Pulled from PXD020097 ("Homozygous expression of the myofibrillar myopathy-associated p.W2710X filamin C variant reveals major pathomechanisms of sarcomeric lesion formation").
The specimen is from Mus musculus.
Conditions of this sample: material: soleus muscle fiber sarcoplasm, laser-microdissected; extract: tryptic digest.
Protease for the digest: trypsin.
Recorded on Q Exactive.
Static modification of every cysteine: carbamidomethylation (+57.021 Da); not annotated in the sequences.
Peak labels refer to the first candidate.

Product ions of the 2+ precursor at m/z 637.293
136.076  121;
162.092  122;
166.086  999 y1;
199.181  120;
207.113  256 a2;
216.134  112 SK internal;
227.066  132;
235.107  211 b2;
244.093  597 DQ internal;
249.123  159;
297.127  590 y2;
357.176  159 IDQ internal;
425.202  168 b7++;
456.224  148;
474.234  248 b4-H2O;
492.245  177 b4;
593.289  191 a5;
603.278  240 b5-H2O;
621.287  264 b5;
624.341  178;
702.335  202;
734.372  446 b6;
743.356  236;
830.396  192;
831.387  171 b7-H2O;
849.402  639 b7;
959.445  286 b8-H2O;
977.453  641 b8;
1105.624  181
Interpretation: FSKEEIDQMF (0.99)
Chemical formula: C57H84N12O19S; Calculated mass: 1272.5696 Da; Intensity explained: 78%; Cleavages seen: 7 of 9; Source protein: Myosin regulatory light chain 2, ventricular/cardiac muscle isoform (Myl2, P51667); Measured neutral mass: 1272.571 Da; Peptide ends: one end was not made by the enzyme